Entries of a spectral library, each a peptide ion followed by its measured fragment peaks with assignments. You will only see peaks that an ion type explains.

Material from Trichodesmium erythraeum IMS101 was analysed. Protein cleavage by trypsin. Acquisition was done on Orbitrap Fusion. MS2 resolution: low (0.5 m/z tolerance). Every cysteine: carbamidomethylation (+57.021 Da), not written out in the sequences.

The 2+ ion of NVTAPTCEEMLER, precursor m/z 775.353
175.1 = 190 y1
186.1 = 379 a2
214.1 = 384 b2
297.2 = 342 b3-18
315.1 = 130 b3
368.1 = 99 b4-18
417.2 = 87 y3
548.3 = 101 y4
582.7 = 167 y9^2+
677.4 = 106 y5
966.3 = 179 y7
967.2 = 104 y7 M+1
1067.4 = 223 y8
1164.4 = 999 y9
1235.4 = 165 y10
1236.5 = 121 y10 M+1
1336.5 = 366 y11
1337.5 = 212 y11 M+1
Certainty: 0.99

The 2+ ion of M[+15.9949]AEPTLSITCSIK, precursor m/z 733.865
191.1 = 220 a2
201.1 = 145 b2-18
219.0 = 746 b2
330.1 = 98 b3-18
347.3 = 101 y3
348.1 = 791 b3
507.1 = 130 y4
608.3 = 264 y5
718.3 = 100 a7
721.3 = 251 y6
808.4 = 370 y7
809.3 = 180 y7 M+1
831.4 = 138 a8
921.4 = 239 y8
922.5 = 132 y8 M+1
1022.6 = 156 y9
1101.5 = 106 y10-18
1119.6 = 999 y10
Certainty: 0.99